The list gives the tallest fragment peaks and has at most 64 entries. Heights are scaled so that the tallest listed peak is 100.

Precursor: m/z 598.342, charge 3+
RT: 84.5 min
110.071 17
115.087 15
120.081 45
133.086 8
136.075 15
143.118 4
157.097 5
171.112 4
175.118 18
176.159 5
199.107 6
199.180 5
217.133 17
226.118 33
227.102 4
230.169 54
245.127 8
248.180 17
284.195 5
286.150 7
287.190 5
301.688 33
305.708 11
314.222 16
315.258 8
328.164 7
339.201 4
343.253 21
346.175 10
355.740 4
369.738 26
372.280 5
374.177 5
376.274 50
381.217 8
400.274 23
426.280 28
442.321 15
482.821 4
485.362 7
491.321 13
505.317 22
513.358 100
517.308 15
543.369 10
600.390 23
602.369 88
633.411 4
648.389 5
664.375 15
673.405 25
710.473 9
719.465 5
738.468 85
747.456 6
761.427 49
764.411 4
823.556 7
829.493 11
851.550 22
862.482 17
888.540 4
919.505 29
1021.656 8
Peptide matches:
1) [TMT6plex]-IVTGFN[Deamidated]GIPFTIQR	very strong
Chemical formula: C81[13C]4H134N19[15N]O22
Bond coverage: 11 of 13
Protein: Serine/threonine-protein phosphatase 4 regulatory subunit 2 (Ppp4r2, Q0VGB7)
Residues: 90-103
Order not fixed by the main ion series: T11-Q13
Peaks accounted for: tag ion 230.169, y6 761.427, immonium F 120.081, b7 919.505, b4 600.390, b1 343.253, y1 175.118, b6 862.482, y4 517.308, b2 442.321, y5 664.375, b3 543.369, PFT internal 346.175, y6(2+) 381.217, a1 315.258, PFT-H2O internal 328.164, y2-NH3 286.150, b5 747.456, a5 719.465

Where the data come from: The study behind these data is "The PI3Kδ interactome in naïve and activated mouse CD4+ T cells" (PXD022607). Sampled organism(s): Mus musculus. Sample details: material: CD4+ T cell blasts; extract: streptavidin affinity purification; mixed: p110δ-AviTag vs control pull-down, unstimulated vs TCR-stimulated. Proteins were digested with trypsin. Mass spectrometer: Q Exactive Plus. Fragmentation method: HCD.